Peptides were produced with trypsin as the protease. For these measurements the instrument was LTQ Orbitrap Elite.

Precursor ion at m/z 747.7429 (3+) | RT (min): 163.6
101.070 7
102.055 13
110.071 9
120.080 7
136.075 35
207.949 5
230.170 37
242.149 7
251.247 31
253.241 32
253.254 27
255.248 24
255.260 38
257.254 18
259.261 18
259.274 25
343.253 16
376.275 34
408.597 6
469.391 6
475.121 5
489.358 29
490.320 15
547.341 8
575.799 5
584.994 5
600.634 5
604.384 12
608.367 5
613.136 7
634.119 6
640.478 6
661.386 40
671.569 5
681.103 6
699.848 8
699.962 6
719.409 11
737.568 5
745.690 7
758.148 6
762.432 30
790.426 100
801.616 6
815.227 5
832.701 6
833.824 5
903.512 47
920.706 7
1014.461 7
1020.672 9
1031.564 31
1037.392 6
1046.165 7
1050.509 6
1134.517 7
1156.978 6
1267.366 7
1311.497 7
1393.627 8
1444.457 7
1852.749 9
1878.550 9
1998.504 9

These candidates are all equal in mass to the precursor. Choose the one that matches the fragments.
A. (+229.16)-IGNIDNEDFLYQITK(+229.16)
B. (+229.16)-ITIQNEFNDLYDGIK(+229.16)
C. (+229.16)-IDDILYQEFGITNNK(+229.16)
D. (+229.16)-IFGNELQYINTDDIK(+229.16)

Answer: D
Ion types: b and y; matched: 2 for A, 3 for B, 3 for C and 11 for D.

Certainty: 0.99
Peak assignments: 101.070 is imm Q | 102.055 is imm E | 120.080 is imm F | 136.075 is imm Y | 230.170 is whole tag | 242.149 is int(LQ) | 343.253 is b1 | 376.275 is y1 | 489.358 is y2 | 490.320 is b2 | 547.341 is b3 | 604.384 is y3 | 661.386 is b4 | 719.409 is y4 | 762.432 is a5 | 790.426 is b5 | 903.512 is b6 | 1031.564 is b7